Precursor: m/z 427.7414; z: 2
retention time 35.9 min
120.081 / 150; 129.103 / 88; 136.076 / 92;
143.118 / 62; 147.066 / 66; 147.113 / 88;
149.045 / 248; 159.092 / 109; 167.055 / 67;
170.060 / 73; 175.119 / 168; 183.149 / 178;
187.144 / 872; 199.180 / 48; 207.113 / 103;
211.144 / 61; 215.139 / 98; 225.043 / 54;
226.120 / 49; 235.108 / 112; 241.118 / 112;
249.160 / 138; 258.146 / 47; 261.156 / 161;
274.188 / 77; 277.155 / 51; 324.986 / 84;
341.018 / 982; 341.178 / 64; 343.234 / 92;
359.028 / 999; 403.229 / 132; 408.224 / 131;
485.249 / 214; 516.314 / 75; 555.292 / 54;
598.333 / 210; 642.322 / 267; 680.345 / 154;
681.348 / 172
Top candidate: [Gln->pyro-Glu]-QNLIEVR, highly likely, 90%
Modified residues: cyclisation to pyroglutamate on the N-terminus
Formula: C37H63N11O12
Precursor mass error: +2.9 ppm
Precursor neutral mass: 853.468 Da
Order not shown by the fragments: Q1-L3
Fragment ions:
m/z 175.119: y1
m/z 274.188: y2
m/z 403.229: y3
m/z 516.314: y4

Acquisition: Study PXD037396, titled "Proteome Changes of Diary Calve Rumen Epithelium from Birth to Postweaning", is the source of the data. Species: Bos taurus. Conditions of this sample: strain: Holstein; material: rumen epithelium. The digest was prepared with trypsin. The mass spectrometer used was Q Exactive HF, with HCD as the fragmentation method.